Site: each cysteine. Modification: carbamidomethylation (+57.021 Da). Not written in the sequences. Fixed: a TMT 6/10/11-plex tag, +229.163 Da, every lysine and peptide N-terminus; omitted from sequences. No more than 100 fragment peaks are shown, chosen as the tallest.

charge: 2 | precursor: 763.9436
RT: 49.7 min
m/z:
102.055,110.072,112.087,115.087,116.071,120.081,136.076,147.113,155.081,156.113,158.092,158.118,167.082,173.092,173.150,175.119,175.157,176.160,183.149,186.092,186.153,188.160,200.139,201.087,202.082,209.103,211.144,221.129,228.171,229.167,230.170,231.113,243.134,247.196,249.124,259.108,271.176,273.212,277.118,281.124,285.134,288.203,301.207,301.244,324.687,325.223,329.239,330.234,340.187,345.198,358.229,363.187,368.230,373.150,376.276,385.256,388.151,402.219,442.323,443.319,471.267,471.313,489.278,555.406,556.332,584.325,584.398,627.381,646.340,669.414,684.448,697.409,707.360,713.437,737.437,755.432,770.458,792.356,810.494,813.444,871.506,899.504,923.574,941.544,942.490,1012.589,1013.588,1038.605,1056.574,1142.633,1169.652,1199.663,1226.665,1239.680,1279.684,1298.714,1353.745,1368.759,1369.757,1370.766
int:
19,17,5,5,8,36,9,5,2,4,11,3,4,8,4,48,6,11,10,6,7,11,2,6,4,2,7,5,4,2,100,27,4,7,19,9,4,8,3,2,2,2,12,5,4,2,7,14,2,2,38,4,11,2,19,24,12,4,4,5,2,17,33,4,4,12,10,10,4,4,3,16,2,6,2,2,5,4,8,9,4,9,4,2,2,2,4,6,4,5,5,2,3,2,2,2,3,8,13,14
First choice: AGPELLLDSNIR (prob. 99%)
Modifications: only the fixed ones
Chemical formula: C64[13C]4H116N17[15N]O21
Calculated monoisotopic mass: 1525.8667 Da
Mass error: +3.9 ppm
Matched intensity: 42%
Bond coverage: 9 of 11
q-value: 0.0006
Protein: ER membrane protein complex subunit 3 (Emc3, Q99KI3)
Protein positions: 2-13
Species: Mus musculus
Neutral mass: 1525.873 Da
Labelled peaks: {"imm. E": 102.055, "imm. R-NH3": 112.087, "y1-NH3": 158.092, "y1": 175.119, "cleaved tag": 230.170, "y2-NH3": 271.176, "a1": 273.212, "y2": 288.203, "b1": 301.207, "a2": 330.234, "int. PEL": 340.187, "b2": 358.229, "y4-H2O": 471.267, "y4": 489.278, "a4": 556.332, "b4": 584.325, "a5": 669.414, "b5": 697.409, "p-NH3²⁺": 755.432, "b6": 810.494, "y7-NH3": 813.444, "b7": 923.574, "b8": 1038.605, "y10": 1169.652, "y11": 1226.665, "b10": 1239.680}

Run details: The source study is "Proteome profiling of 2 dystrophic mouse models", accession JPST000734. The analysed material came from Mus musculus. Sample conditions: strain: C57BL/6 background; material: tibialis anterior muscle; health: mixed: healthy and Duchenne muscular dystrophy models; time: 80 weeks of age; multiplexed genotypes: wild type, mdx, mdx52 (3 mice each); fraction: IEF fraction 34. Cleaved with trypsin. Setup: Q Exactive, HCD.